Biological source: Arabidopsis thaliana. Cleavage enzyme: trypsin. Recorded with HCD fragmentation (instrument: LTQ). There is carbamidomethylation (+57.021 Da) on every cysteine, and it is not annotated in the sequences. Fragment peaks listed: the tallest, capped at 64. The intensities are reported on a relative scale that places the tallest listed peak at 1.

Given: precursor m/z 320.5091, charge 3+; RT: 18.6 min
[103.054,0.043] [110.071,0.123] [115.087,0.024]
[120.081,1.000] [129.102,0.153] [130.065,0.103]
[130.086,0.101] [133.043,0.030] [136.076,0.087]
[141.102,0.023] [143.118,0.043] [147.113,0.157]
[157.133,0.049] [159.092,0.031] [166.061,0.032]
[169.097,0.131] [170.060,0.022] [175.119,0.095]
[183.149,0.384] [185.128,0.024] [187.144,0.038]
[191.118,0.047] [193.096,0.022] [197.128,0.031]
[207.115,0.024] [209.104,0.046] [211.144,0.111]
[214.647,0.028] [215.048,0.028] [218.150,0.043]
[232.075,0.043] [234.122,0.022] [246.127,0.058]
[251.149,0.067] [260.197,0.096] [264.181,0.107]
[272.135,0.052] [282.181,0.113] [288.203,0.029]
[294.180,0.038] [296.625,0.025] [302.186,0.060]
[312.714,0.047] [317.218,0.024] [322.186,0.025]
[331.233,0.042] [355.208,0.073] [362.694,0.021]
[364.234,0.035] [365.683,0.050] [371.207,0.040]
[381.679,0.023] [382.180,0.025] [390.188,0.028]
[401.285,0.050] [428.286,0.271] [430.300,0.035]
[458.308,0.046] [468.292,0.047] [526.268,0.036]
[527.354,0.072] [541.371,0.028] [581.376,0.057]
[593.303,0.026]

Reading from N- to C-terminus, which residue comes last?
K, that is, lysine.

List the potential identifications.
FACLIHAK (confidence 99%)

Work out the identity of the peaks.
147.113: y1
218.150: y2
355.208: y3
468.292: y4
581.376: y5
371.207: y6++
129.102: y1-H2O
130.086: y1-NH3
362.694: y6-NH3++
191.118: a2
322.186: internal IHA
364.234: internal LIH
110.071: H immonium
120.081: F immonium
133.043: C(cam) immonium

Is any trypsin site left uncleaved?
None present.

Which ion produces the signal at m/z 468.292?
The signal at m/z 468.292 is annotated y4: the last 4 residues (IHAK), charge 1+.

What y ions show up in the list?
y1, y2, y3, y4, y5 and y6.